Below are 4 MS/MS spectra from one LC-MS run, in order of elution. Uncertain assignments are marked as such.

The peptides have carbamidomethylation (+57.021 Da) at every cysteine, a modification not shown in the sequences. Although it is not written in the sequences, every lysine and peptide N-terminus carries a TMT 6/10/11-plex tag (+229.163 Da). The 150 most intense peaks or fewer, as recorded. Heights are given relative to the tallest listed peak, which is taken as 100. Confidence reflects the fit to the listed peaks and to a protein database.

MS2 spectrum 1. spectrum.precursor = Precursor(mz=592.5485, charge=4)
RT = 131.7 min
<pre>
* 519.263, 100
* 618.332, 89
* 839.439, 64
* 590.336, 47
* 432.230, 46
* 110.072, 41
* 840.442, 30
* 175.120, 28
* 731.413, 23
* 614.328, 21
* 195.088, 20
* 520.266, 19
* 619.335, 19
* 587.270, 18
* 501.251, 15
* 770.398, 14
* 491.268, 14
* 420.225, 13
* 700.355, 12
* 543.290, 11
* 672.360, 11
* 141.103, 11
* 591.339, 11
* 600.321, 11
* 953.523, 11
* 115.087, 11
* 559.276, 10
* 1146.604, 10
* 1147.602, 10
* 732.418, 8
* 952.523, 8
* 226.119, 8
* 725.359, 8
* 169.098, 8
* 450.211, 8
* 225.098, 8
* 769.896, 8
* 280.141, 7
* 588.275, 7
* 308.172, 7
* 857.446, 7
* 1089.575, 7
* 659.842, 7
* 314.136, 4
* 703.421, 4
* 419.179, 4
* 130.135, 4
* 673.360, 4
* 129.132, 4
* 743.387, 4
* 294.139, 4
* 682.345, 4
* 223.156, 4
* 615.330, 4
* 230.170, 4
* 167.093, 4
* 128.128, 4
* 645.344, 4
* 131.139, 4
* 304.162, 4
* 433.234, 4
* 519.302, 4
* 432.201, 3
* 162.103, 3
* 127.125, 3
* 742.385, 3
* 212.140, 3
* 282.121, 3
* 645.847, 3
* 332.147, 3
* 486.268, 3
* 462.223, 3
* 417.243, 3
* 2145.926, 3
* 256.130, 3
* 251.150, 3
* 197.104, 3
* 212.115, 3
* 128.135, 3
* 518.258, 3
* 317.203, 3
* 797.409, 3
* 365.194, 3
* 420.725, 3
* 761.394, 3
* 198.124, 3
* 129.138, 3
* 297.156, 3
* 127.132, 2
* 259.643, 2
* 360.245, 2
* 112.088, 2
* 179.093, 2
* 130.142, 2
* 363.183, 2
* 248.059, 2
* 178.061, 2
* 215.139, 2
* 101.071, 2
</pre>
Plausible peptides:
#1 SDSVLPASHGHLPQAGS(+79.97)LER 99%
Modified residues: phosphorylation on S17
Theoretical neutral mass: 2366.1583 Da
Matched intensity: 83%
Bonds covered: 8 of 19
Identified fragments: b3 at 519.263 | b4 at 618.332 | y8-H3PO4 at 839.439 | a4 at 590.336 | b2 at 432.230 | immonium H at 110.072 | y8-H3PO4 M+1 at 840.442 | y1 at 175.120 | b5 at 731.413 | y6-H3PO4 at 614.328 | internal HG at 195.088 | b3 M+1 at 520.266 | b4 M+1 at 619.335 | internal PASHGH at 587.270 | b3-H2O at 501.251 | a3 at 491.268 | y8-H3PO4++ at 420.225 | y5-H3PO4 at 543.290 | internal PA-CO at 141.103 | a4 M+1 at 591.339 | b4-H2O at 600.321 | y11-H3PO4 at 1146.604 | y11-H3PO4 M+1 at 1147.602 | b5 M+1 at 732.418 | y9-H3PO4 at 952.523 | internal PQ at 226.119 | internal PA at 169.098 | internal PASHG at 450.211 | internal SH at 225.098 | y15-H3PO4++ at 769.896 | internal PASHGH M+1 at 588.275 | internal GHL at 308.172 | y10-H3PO4 at 1089.575 | a5 at 703.421 | internal SHGH at 419.179 | reporter at 130.135 | reporter at 129.132 | internal HL-CO at 223.156 | y6-H3PO4 M+1 at 615.330 | intact tag at 230.170 | internal HG-CO at 167.093 | reporter at 128.128 | reporter at 131.139 | y2 at 304.162 | b2 M+1 at 433.234 | reporter at 127.125 | y7-H3PO4 at 742.385 | internal SHG at 282.121 | internal HGH at 332.147 | y4-H3PO4 at 486.268 | y3 at 417.243 | internal PAS at 256.130 | internal HL at 251.150 | internal SH-CO at 197.104 | reporter at 128.135 | b1 at 317.203 | y8-H3PO4++ M+1 at 420.725 | internal PQ-CO at 198.124 | reporter at 129.138 | internal PQA at 297.156 | reporter at 127.132 | immonium R-NH3 at 112.088 | reporter at 130.142 | immonium Q at 101.071

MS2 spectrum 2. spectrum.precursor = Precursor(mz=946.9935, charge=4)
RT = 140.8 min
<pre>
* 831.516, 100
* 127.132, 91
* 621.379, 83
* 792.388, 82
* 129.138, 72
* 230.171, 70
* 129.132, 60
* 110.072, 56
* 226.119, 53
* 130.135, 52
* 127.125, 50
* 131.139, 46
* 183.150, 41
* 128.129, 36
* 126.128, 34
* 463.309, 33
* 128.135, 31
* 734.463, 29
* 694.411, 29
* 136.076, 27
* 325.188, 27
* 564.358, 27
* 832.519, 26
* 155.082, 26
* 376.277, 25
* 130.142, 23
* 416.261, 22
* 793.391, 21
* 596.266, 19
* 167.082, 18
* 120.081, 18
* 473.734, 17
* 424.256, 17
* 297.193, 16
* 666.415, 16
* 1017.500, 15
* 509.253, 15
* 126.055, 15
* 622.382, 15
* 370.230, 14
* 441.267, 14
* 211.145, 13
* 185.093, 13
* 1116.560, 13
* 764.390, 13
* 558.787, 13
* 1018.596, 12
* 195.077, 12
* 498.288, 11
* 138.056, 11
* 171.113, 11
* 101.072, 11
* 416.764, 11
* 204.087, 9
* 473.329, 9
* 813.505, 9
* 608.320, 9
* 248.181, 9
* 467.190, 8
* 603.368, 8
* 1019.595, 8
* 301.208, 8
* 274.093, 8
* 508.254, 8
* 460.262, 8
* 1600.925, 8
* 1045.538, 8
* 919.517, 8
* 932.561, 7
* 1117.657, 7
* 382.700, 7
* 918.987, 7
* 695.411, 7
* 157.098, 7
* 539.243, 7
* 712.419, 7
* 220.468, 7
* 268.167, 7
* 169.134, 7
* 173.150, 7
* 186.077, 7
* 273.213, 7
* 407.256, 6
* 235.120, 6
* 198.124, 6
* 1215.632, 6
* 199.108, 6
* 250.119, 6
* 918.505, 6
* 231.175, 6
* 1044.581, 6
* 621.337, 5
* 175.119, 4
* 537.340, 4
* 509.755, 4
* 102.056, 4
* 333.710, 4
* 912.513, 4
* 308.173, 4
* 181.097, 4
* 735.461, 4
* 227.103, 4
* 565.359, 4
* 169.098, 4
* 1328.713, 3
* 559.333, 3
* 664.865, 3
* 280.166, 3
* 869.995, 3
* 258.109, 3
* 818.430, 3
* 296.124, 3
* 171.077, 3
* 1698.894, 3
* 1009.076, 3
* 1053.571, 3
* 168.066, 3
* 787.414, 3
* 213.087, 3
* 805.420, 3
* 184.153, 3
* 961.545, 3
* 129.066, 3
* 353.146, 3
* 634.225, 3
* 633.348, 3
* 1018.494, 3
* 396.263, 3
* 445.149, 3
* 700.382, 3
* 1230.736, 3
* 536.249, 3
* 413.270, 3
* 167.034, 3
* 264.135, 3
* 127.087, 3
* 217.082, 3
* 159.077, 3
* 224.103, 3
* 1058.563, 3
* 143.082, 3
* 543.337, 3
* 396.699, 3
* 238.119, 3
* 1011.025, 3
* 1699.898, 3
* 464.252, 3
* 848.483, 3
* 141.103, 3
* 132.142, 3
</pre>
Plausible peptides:
#1 AS(+79.97)AGPVPGAVVIAEGLHPSLPS(+79.97)PTGNSTPLGTSK 55%
#2 AS(+79.97)AGPVPGAVVIAEGLHPSLPSPTGNS(+79.97)TPLGTSK 25%
#3 AS(+79.97)AGPVPGAVVIAEGLHPSLPSPT(+79.97)GNSTPLGTSK 10%
#4 AS(+79.97)AGPVPGAVVIAEGLHPS(+79.97)LPSPTGNSTPLGTSK 5%
The doubt is over which residue is modified.
Identified fragments for the first candidate: y6 at 831.516 | reporter at 127.132 | y4 at 621.379 | b6 at 792.388 | reporter at 129.138 | intact tag at 230.171 | reporter at 129.132 | immonium H at 110.072 | internal AGP at 226.119 | reporter at 130.135 | reporter at 127.125 | reporter at 131.139 | internal LP-CO at 183.150 | reporter at 128.129 | reporter at 126.128 | y2 at 463.309 | reporter at 128.135 | y5 at 734.463 | b6-H3PO4 at 694.411 | internal AGPV at 325.188 | y3 at 564.358 | y6 M+1 at 832.519 | internal GP at 155.082 | y1 at 376.277 | reporter at 130.142 | y6++ at 416.261 | b6 M+1 at 793.391 | b4 at 596.266 | internal PS-H2O at 167.082 | internal PGAVV at 424.256 | b9 at 1017.500 | y4 M+1 at 622.382 | b2-H3PO4 at 370.230 | b3-H3PO4 at 441.267 | internal LP at 211.145 | internal PS at 185.093 | b10 at 1116.560 | a6 at 764.390 | b10-H3PO4 at 1018.596 | b4-H3PO4 at 498.288 | internal AV at 171.113 | internal AG-CO at 101.072 | y6++ M+1 at 416.764 | y6-H2O at 813.505 | y4-H2O at 603.368 | b10-H3PO4 M+1 at 1019.595 | b1 at 301.208 | b16-H3PO4 at 1600.925 | b9-H3PO4 at 919.517 | y7 at 932.561 | b11-H3PO4 at 1117.657 | b6-H3PO4 M+1 at 695.411 | internal PS-CO at 157.098 | b3 at 539.243 | internal PLG at 268.167 | a1 at 273.213 | y6-H2O++ at 407.256 | internal HP at 235.120 | b11 at 1215.632 | internal PT at 199.108 | intact tag M+1 at 231.175 | internal PGAVVI at 537.340 | immonium E at 102.056 | internal GLH at 308.173 | internal PT-H2O at 181.097 | y5 M+1 at 735.461 | y3 M+1 at 565.359 | b12 at 1328.713 | internal AEG at 258.109 | b16 at 1698.894 | internal LP-CO M+1 at 184.153 | b19-H3PO4++ at 961.545 | internal AG at 129.066 | internal PS(+79.97)PTGN at 634.225 | b12-H3PO4 at 1230.736 | internal GP-CO at 127.087 | internal TG at 159.077 | b16 M+1 at 1699.898 | b8-H3PO4 at 848.483 | reporter M+1 at 132.142

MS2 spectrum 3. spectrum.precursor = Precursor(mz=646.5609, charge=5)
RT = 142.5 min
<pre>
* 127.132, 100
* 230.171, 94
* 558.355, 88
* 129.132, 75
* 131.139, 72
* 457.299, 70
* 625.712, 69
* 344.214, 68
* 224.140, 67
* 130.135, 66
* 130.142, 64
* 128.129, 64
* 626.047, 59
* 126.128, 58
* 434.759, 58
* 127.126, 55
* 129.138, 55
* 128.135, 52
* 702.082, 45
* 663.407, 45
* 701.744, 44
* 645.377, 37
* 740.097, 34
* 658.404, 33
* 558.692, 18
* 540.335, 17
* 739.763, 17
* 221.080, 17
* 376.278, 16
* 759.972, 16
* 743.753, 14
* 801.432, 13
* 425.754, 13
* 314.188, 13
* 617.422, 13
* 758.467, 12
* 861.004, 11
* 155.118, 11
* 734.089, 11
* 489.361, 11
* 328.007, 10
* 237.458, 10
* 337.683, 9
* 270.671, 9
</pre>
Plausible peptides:
#1 NLTS(+79.97)SSLNDISDKPEKDQLK 40%
#2 NLTSS(+79.97)SLNDISDKPEKDQLK 25%
#3 NLT(+79.97)SSSLNDISDKPEKDQLK 20%
#4 NLTSSS(+79.97)LNDISDKPEKDQLK 10%
The doubt is over which residue is modified.
Identified fragments for the first candidate: reporter at 127.132 | intact tag at 230.171 | reporter at 129.132 | reporter at 131.139 | b2 at 457.299 | y10+++ at 625.712 | b1 at 344.214 | reporter at 130.135 | reporter at 130.142 | reporter at 128.129 | y10+++ M+1 at 626.047 | reporter at 126.128 | reporter at 127.126 | reporter at 129.138 | reporter at 128.135 | y12+++ M+1 at 702.082 | y11+++ at 663.407 | y12+++ at 701.744 | y13+++ M+1 at 740.097 | y7++ at 658.404 | b3-H2O at 540.335 | y13+++ at 739.763 | y1 at 376.278 | b6-H3PO4 at 801.432 | y3 at 617.422 | y2 at 489.361

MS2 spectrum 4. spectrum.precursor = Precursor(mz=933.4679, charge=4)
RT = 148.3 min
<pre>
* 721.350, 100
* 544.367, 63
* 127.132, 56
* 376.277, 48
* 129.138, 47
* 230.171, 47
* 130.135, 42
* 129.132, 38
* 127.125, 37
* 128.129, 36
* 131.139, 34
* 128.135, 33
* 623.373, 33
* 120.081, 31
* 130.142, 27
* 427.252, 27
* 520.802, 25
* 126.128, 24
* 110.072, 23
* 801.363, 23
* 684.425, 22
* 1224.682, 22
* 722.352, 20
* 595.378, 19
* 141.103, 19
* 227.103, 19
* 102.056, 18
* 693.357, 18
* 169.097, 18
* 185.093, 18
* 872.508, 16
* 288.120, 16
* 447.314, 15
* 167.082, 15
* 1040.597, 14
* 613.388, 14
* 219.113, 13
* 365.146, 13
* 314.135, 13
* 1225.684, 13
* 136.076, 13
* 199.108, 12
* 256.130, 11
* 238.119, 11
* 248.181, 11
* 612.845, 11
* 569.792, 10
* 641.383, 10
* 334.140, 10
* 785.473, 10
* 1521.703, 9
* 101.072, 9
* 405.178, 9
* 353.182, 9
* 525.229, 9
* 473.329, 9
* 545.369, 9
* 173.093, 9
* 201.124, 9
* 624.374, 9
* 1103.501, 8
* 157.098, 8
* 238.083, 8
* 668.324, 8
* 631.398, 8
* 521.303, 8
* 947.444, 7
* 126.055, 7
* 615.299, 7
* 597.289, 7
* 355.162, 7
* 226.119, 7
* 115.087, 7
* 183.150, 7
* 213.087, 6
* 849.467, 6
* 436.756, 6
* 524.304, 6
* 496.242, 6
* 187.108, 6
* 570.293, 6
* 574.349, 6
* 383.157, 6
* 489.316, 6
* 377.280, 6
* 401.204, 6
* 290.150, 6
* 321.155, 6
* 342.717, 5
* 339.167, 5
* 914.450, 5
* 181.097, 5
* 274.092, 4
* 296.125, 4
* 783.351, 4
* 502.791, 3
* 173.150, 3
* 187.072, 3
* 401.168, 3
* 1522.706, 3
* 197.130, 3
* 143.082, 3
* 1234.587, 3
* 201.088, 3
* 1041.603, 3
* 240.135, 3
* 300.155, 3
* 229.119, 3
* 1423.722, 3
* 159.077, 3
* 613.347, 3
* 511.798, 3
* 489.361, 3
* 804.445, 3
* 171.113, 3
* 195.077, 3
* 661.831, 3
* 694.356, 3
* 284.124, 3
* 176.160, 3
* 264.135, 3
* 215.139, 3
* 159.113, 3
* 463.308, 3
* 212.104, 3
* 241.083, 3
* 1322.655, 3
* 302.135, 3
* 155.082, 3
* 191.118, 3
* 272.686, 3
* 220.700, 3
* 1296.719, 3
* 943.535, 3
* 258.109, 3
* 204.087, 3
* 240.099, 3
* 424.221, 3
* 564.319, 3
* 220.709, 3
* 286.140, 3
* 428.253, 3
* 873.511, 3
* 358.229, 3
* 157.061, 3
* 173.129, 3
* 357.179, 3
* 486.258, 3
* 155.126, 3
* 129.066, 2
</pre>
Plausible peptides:
#1 GAS(+79.97)PVPESSLTADLLSVDAFAAPSPASTAS(+79.97)PAK 85%
#2 something else 15%
Modified residues: phosphorylation on S3 and phosphorylation on S30
Theoretical neutral mass: 3729.8197 Da
Matched intensity: 82%
Bonds covered: 11 of 32
Identified fragments: b5 at 721.350 | y3 at 544.367 | reporter at 127.132 | y1 at 376.277 | reporter at 129.138 | intact tag at 230.171 | reporter at 130.135 | reporter at 129.132 | reporter at 127.125 | reporter at 128.129 | reporter at 131.139 | reporter at 128.135 | b5-H3PO4 at 623.373 | immonium F at 120.081 | reporter at 130.142 | b3-H3PO4 at 427.252 | y9-H3PO4++ at 520.802 | reporter at 126.128 | y5-H3PO4 at 684.425 | y11-H3PO4 at 1224.682 | b5 M+1 at 722.352 | internal AP-CO at 141.103 | internal PE at 227.103 | immonium E at 102.056 | y4-H2O at 693.357 | internal AP at 169.097 | internal PS at 185.093 | y7-H3PO4 at 872.508 | internal TAD at 288.120 | y2 at 447.314 | internal PS-H2O at 167.082 | y9-H3PO4 at 1040.597 | y4-H3PO4 at 613.388 | internal AF at 219.113 | internal PES at 314.135 | y11-H3PO4 M+1 at 1225.684 | internal PE-CO at 199.108 | internal APS at 256.130 | internal APS-H2O at 238.119 | y11-H3PO4++ at 612.845 | y9++ at 569.792 | internal DAF at 334.140 | y6-H3PO4 at 785.473 | b13 at 1521.703 | internal DAFA at 405.178 | internal APSP at 353.182 | b3 at 525.229 | y3 M+1 at 545.369 | internal TA at 173.093 | internal SL at 201.124 | b5-H3PO4 M+1 at 624.374 | b9-H2O at 1103.501 | internal PS-CO at 157.098 | y9-H3PO4++ M+1 at 521.303 | b7 at 947.444 | internal PESSLT at 615.299 | internal PVPESS at 597.289 | internal AA-CO at 115.087 | b7-H3PO4 at 849.467 | y7-H3PO4++ at 436.756 | b4-H3PO4 at 524.304 | internal SV at 187.108 | y9++ M+1 at 570.293 | y1 M+1 at 377.280 | internal LTAD at 401.204 | internal AFA at 290.150 | y5-H3PO4++ at 342.717 | internal PES-H2O at 296.125 | internal AD at 187.072 | internal PESS at 401.168 | b13 M+1 at 1522.706 | internal PV at 197.130 | internal AA at 143.082 | b10 at 1234.587 | y9-H3PO4 M+1 at 1041.603 | internal AAP at 240.135 | internal ADL at 300.155 | internal DL at 229.119 | b13-H3PO4 at 1423.722 | internal AS at 159.077 | y11-H3PO4++ M+1 at 613.347 | y11++ at 661.831 | y4-H2O M+1 at 694.356 | internal SVD-H2O at 284.124 | internal LT at 215.139 | internal SV-CO at 159.113 | y11 at 1322.655 | internal SVD at 302.135 | internal TA-H2O at 155.082 | internal AF-CO at 191.118 | y3++ at 272.686 | y8-H3PO4 at 943.535 | y10-H3PO4++ at 564.319 | internal VDA at 286.140 | b3-H3PO4 M+1 at 428.253 | y7-H3PO4 M+1 at 873.511 | b2 at 358.229 | internal SL-CO at 173.129 | internal PAST at 357.179

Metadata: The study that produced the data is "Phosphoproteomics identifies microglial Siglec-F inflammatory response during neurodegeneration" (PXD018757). The sample analysed here came from Mus musculus. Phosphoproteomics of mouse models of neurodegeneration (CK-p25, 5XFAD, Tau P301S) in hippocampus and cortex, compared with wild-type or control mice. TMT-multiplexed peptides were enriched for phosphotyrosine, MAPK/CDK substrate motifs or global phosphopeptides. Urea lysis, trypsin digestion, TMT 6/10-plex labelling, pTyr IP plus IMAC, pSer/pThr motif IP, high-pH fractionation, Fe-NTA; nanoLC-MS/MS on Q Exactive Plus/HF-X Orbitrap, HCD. Sample conditions: method: TMT labelled, phosphopeptide enrichment, LC-MS/MS. Peptides were generated by digestion with trypsin. Peptide fragmentation: HCD.